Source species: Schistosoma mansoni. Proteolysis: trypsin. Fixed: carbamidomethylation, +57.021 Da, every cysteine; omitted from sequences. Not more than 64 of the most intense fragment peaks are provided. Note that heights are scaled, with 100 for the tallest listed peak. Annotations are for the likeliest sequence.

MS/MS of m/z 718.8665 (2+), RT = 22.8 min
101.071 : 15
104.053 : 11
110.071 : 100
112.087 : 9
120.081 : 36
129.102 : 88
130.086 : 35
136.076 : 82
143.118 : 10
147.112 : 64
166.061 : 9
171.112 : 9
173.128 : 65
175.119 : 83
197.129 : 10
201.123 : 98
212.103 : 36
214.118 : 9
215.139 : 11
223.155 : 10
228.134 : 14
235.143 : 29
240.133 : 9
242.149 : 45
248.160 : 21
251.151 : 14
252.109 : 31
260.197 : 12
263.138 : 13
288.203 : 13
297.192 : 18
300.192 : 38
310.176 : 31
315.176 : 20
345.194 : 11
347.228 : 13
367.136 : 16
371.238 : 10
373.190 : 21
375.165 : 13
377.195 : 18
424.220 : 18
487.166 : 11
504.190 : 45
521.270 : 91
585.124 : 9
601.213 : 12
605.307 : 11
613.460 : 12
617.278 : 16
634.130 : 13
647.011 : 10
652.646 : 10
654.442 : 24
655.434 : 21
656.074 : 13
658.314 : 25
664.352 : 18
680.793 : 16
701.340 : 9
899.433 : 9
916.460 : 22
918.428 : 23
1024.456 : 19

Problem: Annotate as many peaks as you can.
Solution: 147.112 is y1 +K | 310.176 is y2 +Y | 424.220 is y3 +N | 521.270 is y4 +P | 1024.456 is y8 | 201.123 is b2 +SL | 300.192 is b3 +V | 916.460 is b8 | 129.102 is y1-H2O | 130.086 is y1-NH3 | 899.433 is b8-NH3 | 173.128 is a2 | 212.103 is int. PN | 223.155 is int. IH-CO | 251.151 is int. IH | 252.109 is int. HN | 367.136 is int. NHD | 375.165 is int. PNY | 504.190 is int. HNHD | 110.071 is immonium H | 136.076 is immonium Y

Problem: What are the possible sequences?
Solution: SLVIHNHDPNYK - secure

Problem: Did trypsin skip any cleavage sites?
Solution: None were missed.

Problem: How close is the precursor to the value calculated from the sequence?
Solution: From the calculated m/z, 718.8677, an error of -1.6 ppm follows.